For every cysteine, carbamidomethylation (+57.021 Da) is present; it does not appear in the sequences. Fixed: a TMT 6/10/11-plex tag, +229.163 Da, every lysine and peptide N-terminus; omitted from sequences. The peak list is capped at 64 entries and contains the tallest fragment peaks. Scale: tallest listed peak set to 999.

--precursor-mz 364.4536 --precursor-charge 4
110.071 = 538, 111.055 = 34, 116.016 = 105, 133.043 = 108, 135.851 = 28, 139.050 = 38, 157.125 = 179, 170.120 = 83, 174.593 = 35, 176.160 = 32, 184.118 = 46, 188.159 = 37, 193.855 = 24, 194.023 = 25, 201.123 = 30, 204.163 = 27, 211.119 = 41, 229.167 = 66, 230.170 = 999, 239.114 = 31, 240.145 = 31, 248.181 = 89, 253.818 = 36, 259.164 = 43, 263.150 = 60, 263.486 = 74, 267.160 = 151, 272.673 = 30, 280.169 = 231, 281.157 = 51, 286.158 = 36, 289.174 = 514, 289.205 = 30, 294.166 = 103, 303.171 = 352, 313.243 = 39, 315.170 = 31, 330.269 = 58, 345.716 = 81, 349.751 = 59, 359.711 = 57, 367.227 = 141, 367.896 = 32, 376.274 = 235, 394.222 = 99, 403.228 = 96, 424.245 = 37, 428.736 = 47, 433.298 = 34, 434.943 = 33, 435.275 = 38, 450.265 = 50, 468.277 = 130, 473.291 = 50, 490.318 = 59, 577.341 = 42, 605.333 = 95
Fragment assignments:
376.274,y1
490.318,y2
367.227,b1
184.118,b1++
468.277,b2
605.333,b3
303.171,b3++
359.711,b4++
240.145,b4+++
403.228,b5++
473.291,y2-NH3
450.265,b2-H2O
294.166,b3-H2O++
394.222,b5-H2O++
577.341,a3
110.071,imm(H)
133.043,imm(C(cam))
230.170,cleaved tag
First choice: HTHLSCNK (0.99)
PTMs: only the fixed ones
Calculated mass: 1453.7866 Da
Explained intensity: 55%
Cleavages seen: 7 of 7
Taxon: Bos taurus

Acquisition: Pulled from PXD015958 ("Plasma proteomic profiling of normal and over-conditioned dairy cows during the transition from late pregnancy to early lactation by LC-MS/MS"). Sample: Bos taurus. The study asks how the plasma proteome of dairy cows changes during the transition from late pregnancy to early lactation, and whether it differs between over-conditioned (high body condition score) and normal cows. Plasma from 5 cows per group at days -49, +7 and +21 relative to calving was measured by TMT 10plex quantitative proteomics, with a pooled internal standard in each plex. Conditions of this sample: strain: Holstein; material: blood plasma. Proteolytic enzyme: trypsin. Instrument = Q Exactive Plus.